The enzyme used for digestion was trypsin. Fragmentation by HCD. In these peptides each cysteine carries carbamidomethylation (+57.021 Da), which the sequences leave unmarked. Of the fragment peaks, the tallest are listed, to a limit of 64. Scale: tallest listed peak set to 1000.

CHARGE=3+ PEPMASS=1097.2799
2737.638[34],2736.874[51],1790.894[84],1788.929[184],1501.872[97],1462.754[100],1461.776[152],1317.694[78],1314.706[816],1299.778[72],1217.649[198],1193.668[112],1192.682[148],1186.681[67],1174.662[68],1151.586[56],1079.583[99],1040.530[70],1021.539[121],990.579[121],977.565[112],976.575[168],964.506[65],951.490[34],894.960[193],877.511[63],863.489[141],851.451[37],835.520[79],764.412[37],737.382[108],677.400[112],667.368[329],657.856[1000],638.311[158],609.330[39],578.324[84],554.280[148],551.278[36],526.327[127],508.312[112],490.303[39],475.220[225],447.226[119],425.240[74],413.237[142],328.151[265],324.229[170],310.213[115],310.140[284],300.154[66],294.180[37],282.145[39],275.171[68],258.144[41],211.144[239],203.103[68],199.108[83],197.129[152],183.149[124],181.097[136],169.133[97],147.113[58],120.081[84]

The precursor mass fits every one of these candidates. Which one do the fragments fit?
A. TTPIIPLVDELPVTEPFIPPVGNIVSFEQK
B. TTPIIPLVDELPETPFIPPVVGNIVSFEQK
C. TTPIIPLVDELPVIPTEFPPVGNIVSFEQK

Option C. Ion matches (b and y): 19 for A, 14 for B and 23 for C.

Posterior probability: 0.90
Peak identities:
y1	147.113
y2	275.171
y4	551.278
y5	638.311
y6	737.382
y8	964.506
y9	1021.539
y11	1217.649
y11++	609.330
y12	1314.706
y12++	657.856
y13	1461.776
y16	1788.929
y16++	894.960
y17++	951.490
b2	203.103
b3	300.154
b4	413.237
b5	526.327
b8	835.520
b10	1079.583
b11	1192.682
b14	1501.872
y2-NH3	258.144
b3-H2O	282.145
b5-H2O	508.312
b11-H2O	1174.662
int PV-CO	169.133
int TP-H2O	181.097
int PI-CO	183.149
int PV	197.129
int TP	199.108
int PI	211.144
int PPV	294.180
int PTE-H2O	310.140
int PLV	310.213
int PII	324.229
int PTE	328.151
int PLVD	425.240
int PTEF	475.220
int PLVDE	554.280
int PLVDEL	667.368
Imm-F	120.081